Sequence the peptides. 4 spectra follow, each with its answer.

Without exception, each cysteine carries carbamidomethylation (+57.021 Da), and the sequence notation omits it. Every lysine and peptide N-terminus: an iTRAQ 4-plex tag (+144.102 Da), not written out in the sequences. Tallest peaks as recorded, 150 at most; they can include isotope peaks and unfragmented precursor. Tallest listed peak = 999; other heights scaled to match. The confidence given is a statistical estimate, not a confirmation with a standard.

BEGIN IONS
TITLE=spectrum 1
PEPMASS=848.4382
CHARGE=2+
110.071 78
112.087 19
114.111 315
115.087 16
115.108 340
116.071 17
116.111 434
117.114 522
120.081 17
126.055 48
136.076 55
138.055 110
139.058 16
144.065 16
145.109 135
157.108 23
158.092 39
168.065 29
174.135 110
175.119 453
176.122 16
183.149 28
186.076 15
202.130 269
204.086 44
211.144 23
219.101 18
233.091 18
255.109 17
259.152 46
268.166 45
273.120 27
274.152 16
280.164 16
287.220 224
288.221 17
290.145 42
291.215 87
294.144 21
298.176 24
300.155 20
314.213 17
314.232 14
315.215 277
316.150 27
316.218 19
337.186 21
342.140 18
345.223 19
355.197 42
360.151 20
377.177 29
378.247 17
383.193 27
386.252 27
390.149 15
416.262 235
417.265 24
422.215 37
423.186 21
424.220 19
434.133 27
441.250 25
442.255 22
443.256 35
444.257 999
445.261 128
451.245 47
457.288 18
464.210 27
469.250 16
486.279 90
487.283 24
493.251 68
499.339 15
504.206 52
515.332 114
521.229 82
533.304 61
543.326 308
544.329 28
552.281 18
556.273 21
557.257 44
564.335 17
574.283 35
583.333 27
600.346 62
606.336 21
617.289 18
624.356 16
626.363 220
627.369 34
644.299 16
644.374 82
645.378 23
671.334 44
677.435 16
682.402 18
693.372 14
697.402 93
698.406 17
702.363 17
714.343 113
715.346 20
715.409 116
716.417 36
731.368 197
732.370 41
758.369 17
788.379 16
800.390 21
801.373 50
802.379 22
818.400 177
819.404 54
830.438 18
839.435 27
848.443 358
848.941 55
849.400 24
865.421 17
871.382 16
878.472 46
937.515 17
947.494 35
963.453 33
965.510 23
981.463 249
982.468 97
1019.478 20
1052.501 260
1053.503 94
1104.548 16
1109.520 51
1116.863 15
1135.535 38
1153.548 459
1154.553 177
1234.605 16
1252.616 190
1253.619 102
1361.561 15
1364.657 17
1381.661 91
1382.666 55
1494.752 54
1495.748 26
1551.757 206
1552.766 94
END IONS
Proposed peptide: GLEVTAYSPLGSSDR
Match confidence: 0.99
Other candidates: none
Elemental formula: C70[13C]3H118N19[15N]O26
Precursor error: +1.3 ppm
Explained intensity: 77%
From protein: Aldo-keto reductase family 1 member A1 (Akr1a1, Q9JII6)
Measured neutral mass: 1694.862 Da
Interpreted peaks: 175.119 y1; 290.145 y2; 377.177 y3; 464.210 y4; 521.229 y5; 731.368 y7; 818.400 y8; 981.463 y9; 1052.501 y10; 1153.548 y11; 1252.616 y12; 1381.661 y13; 1494.752 y14; 202.130 b1; 315.215 b2; 444.257 b3; 543.326 b4; 644.374 b5; 715.409 b6; 878.472 b7; 965.510 b8; 157.108 y1-H2O; 158.092 y1-NH3; 273.120 y2-NH3; 360.151 y3-NH3; 504.206 y5-NH3; 617.289 y6-NH3; 714.343 y7-NH3; 800.390 y8-H2O; 801.373 y8-NH3; 963.453 y9-H2O; 1135.535 y11-H2O; 1234.605 y12-H2O; 626.363 b5-H2O; 697.402 b6-H2O; 947.494 b8-H2O; 174.135 a1; 287.220 a2; 416.262 a3; 515.332 a4; 937.515 a8; 839.435 precursor-H2O^2; 183.149 internal-PL-CO; 211.144 internal-PL; 268.166 internal-PLG; 280.164 internal-SPL-H2O; 298.176 internal-SPL; 355.197 internal-SPLG; 423.186 internal-TAYS; 557.257 internal-PLGSSD; 112.087 R-NH3 immonium; 136.076 Y immonium; 145.109 intact tag; 114.111 reporter ion; 115.108 reporter ion; 116.111 reporter ion; 117.114 reporter ion; 176.122 y1 M+1; 288.221 a2 M+1; 316.218 b2 M+1; 417.265 a3 M+1; 445.261 b3 M+1; 544.329 b4 M+1; 627.369 b5-H2O M+1; 645.378 b5 M+1; 698.406 b6-H2O M+1; 715.346 y7-NH3 M+1; 716.417 b6 M+1; 732.370 y7 M+1; 802.379 y8-NH3 M+1; 819.404 y8 M+1; 982.468 y9 M+1; 1053.503 y10 M+1; 1154.553 y11 M+1; 1253.619 y12 M+1; 1382.666 y13 M+1; 1495.748 y14 M+1

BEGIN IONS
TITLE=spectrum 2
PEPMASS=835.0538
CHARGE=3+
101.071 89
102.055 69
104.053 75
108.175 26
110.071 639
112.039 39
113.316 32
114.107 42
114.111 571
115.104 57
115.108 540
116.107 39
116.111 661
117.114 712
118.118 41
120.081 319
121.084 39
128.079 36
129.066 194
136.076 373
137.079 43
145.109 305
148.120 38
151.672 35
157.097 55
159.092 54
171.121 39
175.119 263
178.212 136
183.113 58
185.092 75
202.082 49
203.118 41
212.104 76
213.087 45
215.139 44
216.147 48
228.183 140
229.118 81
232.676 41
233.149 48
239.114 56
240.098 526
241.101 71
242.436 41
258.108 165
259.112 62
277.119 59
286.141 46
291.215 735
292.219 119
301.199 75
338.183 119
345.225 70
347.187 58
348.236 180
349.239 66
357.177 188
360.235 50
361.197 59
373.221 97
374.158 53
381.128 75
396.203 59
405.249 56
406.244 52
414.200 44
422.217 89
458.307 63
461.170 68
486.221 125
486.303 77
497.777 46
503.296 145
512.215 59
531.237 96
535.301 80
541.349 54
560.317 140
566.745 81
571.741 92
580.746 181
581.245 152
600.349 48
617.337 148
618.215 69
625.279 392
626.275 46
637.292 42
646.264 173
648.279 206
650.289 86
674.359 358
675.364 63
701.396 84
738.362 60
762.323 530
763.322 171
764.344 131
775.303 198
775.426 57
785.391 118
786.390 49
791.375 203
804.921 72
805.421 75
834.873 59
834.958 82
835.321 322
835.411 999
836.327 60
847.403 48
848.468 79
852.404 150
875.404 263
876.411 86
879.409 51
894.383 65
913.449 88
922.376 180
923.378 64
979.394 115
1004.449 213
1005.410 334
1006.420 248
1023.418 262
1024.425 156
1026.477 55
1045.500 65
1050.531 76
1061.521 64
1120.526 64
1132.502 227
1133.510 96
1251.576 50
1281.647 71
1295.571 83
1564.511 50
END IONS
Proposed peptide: IDCDNLEQYFMQQGGGPDK
Match confidence: 0.99
Other candidates: none
Elemental formula: C101[13C]6H163N27[15N]2O36S2
Precursor error: -0.1 ppm
Explained intensity: 43%
From protein: ATP-dependent RNA helicase DDX1 (Ddx1, Q91VR5)
Measured neutral mass: 2502.140 Da
Interpreted peaks: 291.215 y1; 406.244 y2; 503.296 y3; 560.317 y4; 617.337 y5; 674.359 y6; 1061.521 y9; 373.221 b2; 648.279 b4; 762.323 b5; 875.404 b6; 1004.449 b7; 1132.502 b8; 1295.571 b9; 785.391 y7-NH3; 913.449 y8-NH3; 345.225 a2; 212.104 internal-GGP; 357.177 internal-NLE; 101.071 Q immonium; 102.055 E immonium; 104.053 M immonium; 120.081 F immonium; 136.076 Y immonium; 145.109 intact tag; 114.107 reporter ion; 114.111 reporter ion; 115.104 reporter ion; 115.108 reporter ion; 116.107 reporter ion; 116.111 reporter ion; 117.114 reporter ion; 118.118 reporter ion M+1; 121.084 F immonium M+1; 137.079 Y immonium M+1; 292.219 y1 M+1; 675.364 y6 M+1; 763.322 b5 M+1; 786.390 y7-NH3 M+1; 876.411 b6 M+1; 1133.510 b8 M+1

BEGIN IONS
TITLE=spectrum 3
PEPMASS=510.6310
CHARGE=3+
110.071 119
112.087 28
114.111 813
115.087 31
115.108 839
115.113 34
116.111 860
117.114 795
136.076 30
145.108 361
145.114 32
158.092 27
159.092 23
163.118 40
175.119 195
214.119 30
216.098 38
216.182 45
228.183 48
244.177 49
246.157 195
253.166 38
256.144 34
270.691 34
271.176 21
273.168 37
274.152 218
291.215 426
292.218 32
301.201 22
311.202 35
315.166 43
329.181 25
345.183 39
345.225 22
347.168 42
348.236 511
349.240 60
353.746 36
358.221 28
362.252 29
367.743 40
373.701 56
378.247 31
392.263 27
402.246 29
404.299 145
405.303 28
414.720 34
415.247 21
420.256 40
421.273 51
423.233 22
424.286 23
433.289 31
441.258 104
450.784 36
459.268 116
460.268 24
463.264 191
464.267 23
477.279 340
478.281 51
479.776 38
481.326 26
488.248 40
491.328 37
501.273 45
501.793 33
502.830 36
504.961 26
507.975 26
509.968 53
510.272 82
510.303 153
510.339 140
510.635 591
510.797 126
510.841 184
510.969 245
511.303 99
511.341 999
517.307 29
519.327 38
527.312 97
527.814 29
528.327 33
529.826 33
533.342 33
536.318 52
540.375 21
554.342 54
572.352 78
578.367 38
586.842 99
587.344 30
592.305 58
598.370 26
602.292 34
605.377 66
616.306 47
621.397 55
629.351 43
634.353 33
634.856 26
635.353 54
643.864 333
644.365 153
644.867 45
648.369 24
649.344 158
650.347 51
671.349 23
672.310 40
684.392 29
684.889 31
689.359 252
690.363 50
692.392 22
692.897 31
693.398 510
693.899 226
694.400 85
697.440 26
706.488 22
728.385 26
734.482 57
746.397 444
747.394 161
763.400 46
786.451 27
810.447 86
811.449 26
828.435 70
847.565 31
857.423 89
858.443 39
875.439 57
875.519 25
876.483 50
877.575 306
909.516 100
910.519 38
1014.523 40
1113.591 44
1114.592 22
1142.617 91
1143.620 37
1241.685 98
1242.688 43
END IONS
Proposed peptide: VNTLIRPDGEK
Match confidence: 0.90
Other candidates: none
Elemental formula: C61[13C]6H116N18[15N]2O20
Precursor error: -6.9 ppm
Explained intensity: 48%
From protein: Large ribosomal subunit protein uL23 (Rpl23a, P62751)
Measured neutral mass: 1528.871 Da
Interpreted peaks: 291.215 y1; 420.256 y2; 477.279 y3; 592.305 y4; 689.359 y5; 345.183 y5^2; 423.233 y6^2; 479.776 y7^2; 536.318 y8^2; 586.842 y9^2; 643.864 y10^2; 244.177 b1; 358.221 b2; 459.268 b3; 572.352 b4; 421.273 b6^2; 527.312 b8^2; 402.246 y2-H2O; 671.349 y5-H2O; 828.435 y6-NH3; 414.720 y6-NH3^2; 635.353 y10-NH3^2; 441.258 b3-H2O; 554.342 b4-H2O; 216.182 a1; 504.961 precursor-NH3^3; 510.635 precursor^3; 329.181 internal-NTL; 112.087 R-NH3 immonium; 145.108 intact tag; 114.111 reporter ion; 115.108 reporter ion; 115.113 reporter ion; 116.111 reporter ion; 117.114 reporter ion; 292.218 y1 M+1; 460.268 b3 M+1; 478.281 y3 M+1; 510.969 precursor^3 M+1; 511.303 precursor^3 M+2; 527.814 b8^2 M+1; 587.344 y9^2 M+1; 644.365 y10^2 M+1; 644.867 y10^2 M+2; 690.363 y5 M+1

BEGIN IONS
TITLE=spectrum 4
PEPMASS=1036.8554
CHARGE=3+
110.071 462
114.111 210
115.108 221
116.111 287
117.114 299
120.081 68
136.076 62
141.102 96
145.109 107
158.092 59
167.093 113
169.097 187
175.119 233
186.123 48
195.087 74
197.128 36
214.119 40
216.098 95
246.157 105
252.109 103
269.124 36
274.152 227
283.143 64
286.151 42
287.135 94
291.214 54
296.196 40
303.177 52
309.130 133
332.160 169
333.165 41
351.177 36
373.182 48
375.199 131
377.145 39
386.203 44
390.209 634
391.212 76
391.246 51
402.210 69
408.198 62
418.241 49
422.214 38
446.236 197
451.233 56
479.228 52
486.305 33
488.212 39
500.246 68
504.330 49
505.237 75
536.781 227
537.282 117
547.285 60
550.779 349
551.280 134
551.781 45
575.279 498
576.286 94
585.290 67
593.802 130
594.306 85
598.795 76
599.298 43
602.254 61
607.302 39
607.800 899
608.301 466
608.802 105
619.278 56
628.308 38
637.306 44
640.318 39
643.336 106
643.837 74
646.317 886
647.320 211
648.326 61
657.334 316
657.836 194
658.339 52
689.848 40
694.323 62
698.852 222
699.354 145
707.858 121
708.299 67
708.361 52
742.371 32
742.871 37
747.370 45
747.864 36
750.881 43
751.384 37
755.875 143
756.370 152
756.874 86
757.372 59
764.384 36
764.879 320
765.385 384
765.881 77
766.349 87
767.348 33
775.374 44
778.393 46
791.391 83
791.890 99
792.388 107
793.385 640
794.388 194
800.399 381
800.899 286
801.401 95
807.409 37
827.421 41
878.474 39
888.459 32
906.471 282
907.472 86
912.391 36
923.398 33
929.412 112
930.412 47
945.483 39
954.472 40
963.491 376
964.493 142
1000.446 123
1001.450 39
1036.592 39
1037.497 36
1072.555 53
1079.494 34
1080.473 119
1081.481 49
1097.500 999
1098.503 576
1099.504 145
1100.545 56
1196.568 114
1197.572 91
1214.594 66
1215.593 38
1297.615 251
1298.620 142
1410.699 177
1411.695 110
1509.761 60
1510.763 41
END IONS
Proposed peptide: ETAEAFLGHNVTNAVITVPAYFNDSQR
Match confidence: 0.99
Other candidates: none
Elemental formula: C135[13C]3H210N37[15N]O44
Precursor error: +0.3 ppm
Explained intensity: 89%
Measured neutral mass: 3107.544 Da
Interpreted peaks: 175.119 y1; 303.177 y2; 390.209 y3; 505.237 y4; 619.278 y5; 766.349 y6; 929.412 y7; 1000.446 y8; 1097.500 y9; 1196.568 y10; 1297.615 y11; 1410.699 y12; 1509.761 y13; 274.152 b1; 375.199 b2; 446.236 b3; 575.279 b4; 646.317 b5; 793.385 b6; 906.471 b7; 963.491 b8; 1100.545 b9; 550.779 b9^2; 1214.594 b10; 607.800 b10^2; 657.334 b11^2; 707.858 b12^2; 764.879 b13^2; 800.399 b14^2; 158.092 y1-NH3; 286.151 y2-NH3; 373.182 y3-NH3; 488.212 y4-NH3; 602.254 y5-NH3; 912.391 y7-NH3; 1079.494 y9-H2O; 1080.473 y9-NH3; 628.308 b5-H2O; 775.374 b6-H2O; 888.459 b7-H2O; 945.483 b8-H2O; 698.852 b12-H2O^2; 755.875 b13-H2O^2; 756.370 b13-NH3^2; 791.391 b14-H2O^2; 791.890 b14-NH3^2; 246.157 a1; 418.241 a3; 547.285 a4; 765.385 a6; 878.474 a7; 1072.555 a9; 141.102 internal-PA-CO; 167.093 internal-GH-CO; 169.097 internal-PA; 186.123 internal-NV-CO; 195.087 internal-GH; 197.128 internal-VP; 214.119 internal-NV; 216.098 internal-TN; 252.109 internal-HN; 269.124 internal-TNA-H2O; 287.135 internal-TNA; 309.130 internal-GHN; 332.160 internal-PAY; 351.177 internal-HNV; 377.145 internal-FND; 386.203 internal-VTNA; 408.198 internal-GHNV; 422.214 internal-LGHN; 479.228 internal-PAYF; 708.299 internal-PAYFND; 110.071 H immonium; 120.081 F immonium; 136.076 Y immonium; 145.109 intact tag; 114.111 reporter ion; 115.108 reporter ion; 116.111 reporter ion; 117.114 reporter ion; 333.165 internal-PAY M+1; 391.212 y3 M+1; 551.280 b9^2 M+1; 551.781 b9^2 M+2; 576.286 b4 M+1; 608.301 b10^2 M+1; 608.802 b10^2 M+2; 647.320 b5 M+1; 648.326 b5 M+2; 657.836 b11^2 M+1; 658.339 b11^2 M+2; 699.354 b12-H2O^2 M+1; 708.361 b12^2 M+1; 756.874 b13-NH3^2 M+1; 757.372 b13-NH3^2 M+2; 767.348 y6 M+1; 792.388 b14-NH3^2 M+1; 794.388 b6 M+1; 800.899 b14^2 M+1; 801.401 b14^2 M+2; 907.472 b7 M+1; 930.412 y7 M+1; 964.493 b8 M+1; 1001.450 y8 M+1; 1081.481 y9-NH3 M+1; 1098.503 y9 M+1; 1099.504 y9 M+2; 1197.572 y10 M+1; 1215.593 b10 M+1; 1298.620 y11 M+1; 1411.695 y12 M+1; 1510.763 y13 M+1

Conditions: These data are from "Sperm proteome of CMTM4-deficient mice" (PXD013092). The biological source of the sample is Mus musculus. Conditions of this sample: material: sperm; itraq mix: Cmtm4 knockout and wild type. Protein digestion was performed with trypsin. Instrument | Q Exactive.